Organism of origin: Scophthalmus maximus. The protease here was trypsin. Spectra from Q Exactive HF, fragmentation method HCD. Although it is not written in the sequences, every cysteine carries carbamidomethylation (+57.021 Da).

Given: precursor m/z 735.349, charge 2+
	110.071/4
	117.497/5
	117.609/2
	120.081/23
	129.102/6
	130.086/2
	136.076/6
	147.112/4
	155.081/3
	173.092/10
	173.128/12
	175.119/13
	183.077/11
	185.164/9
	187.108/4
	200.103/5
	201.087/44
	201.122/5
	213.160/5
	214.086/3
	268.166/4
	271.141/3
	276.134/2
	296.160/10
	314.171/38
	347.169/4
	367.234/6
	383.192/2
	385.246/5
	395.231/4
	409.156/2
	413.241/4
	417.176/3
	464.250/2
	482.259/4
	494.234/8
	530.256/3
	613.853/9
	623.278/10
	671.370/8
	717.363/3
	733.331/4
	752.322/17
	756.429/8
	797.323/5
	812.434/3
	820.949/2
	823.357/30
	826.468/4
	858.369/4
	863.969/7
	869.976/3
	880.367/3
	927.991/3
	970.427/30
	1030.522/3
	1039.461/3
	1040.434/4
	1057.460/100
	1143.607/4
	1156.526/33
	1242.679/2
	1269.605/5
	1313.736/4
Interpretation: EALVSFAEEFGDR 0.99
PTMs: none
Elemental formula: C65H96N16O23
Monoisotopic mass: 1468.6834 Da
Backbone bonds with an ion: 10 of 12
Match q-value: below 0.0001
Observed mass: 1468.683 Da
Annotation: {"immonium F": 120.081, "a2": 173.092, "y1": 175.119, "b2-H2O": 183.077, "int LV-CO": 185.164, "int VS": 187.108, "b2": 201.087, "int LV": 213.160, "b3-H2O": 296.160, "b3": 314.171, "y3": 347.169, "a4": 385.246, "b4-H2O": 395.231, "b4": 413.241, "b5-H2O": 482.259, "y4": 494.234, "y5": 623.278, "y6": 752.322, "y7": 823.357, "y8": 970.427, "y9-NH3": 1040.434, "y9": 1057.460, "y10": 1156.526, "y11": 1269.605}